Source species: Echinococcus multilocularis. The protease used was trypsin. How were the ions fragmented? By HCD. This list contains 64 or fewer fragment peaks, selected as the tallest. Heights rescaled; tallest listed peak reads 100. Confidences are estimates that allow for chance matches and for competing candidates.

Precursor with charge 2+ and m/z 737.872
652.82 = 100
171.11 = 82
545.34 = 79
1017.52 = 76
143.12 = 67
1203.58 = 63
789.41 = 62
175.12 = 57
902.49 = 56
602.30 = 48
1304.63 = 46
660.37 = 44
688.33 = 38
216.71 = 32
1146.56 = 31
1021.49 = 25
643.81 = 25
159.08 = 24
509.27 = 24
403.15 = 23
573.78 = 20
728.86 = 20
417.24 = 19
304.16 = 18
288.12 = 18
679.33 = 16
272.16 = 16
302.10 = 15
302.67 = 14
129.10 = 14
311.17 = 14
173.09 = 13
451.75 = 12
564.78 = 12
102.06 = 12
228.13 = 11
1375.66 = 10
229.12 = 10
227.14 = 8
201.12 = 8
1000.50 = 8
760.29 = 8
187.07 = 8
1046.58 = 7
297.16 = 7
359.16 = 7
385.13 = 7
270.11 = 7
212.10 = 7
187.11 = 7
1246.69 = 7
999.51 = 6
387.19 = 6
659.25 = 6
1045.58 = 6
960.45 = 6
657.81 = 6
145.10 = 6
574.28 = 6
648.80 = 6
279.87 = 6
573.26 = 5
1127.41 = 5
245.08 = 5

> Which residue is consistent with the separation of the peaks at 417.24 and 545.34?
The interval measures 128.10 and matches lysine (K), residue mass 128.09.

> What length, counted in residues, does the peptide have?
Its length is 13 residues.

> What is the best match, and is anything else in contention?
- VATGEDLEDKLER, 99%

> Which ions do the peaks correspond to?
y11++	652.82
b2	171.11
y4	545.34
y8	1017.52
a2	143.12
y10	1203.58
y6	789.41
y1	175.12
y7	902.49
y10++	602.30
y11	1304.63
y5	660.37
y12++	688.33
y9	1146.56
y11-H2O++	643.81
internal TG	159.08
y8++	509.27
internal TGED	403.15
y9++	573.78
precursor-H2O++	728.86
y3	417.24
y2	304.16
internal TGE	288.12
y12-H2O++	679.33
b3	272.16
internal GED	302.10
b4-H2O	311.17
internal AT	173.09
y7++	451.75
y9-H2O++	564.78
immonium E	102.06
y12	1375.66
internal DL	229.12
internal DL-CO	201.12
y8-NH3	1000.50
internal GE	187.07
internal ATGE	359.16
internal TGE-H2O	270.11
y8-H2O	999.51
internal AT-CO	145.10
internal ED	245.08

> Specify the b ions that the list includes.
b2 and b3.